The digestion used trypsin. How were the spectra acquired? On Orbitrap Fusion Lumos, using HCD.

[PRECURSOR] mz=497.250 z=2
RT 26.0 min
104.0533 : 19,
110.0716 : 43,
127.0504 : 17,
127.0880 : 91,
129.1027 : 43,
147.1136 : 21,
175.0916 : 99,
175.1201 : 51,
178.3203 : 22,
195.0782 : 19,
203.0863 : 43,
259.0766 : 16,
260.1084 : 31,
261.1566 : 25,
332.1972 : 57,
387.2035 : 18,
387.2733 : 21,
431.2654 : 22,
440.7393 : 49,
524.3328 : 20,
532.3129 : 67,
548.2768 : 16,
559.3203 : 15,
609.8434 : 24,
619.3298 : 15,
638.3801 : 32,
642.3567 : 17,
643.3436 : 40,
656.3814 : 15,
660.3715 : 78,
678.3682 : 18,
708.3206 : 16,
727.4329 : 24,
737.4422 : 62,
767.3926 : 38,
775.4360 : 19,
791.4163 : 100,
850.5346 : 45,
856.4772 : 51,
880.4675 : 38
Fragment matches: y1 +K (147.1136), y2 +N (261.1566), y3 +A (332.1972), y4 +V (431.2654), y5 +T (532.3129), y6 +Q (660.3715), y7 +M (791.4163), b2 +AM (203.0863), y1-H2O (129.1027), y6-H2O (642.3567), y6-NH3 (643.3436), y7-H2O++ (387.2035), a2 (175.0916), internal MQ (260.1084), imm(M) (104.0533)
Putative IDs:
* AMMQTVANK 99%
Mods: none | Calculated mass: 992.4783 Da
Probable second peptide in the scan: GNTSGSHIVNHLVR, 3+, precursor 497.60. Ions: y1 (175.1201), y3 (387.2733), y4 (524.3328), y5 (638.3801), y6 (737.4422), y7 (850.5346)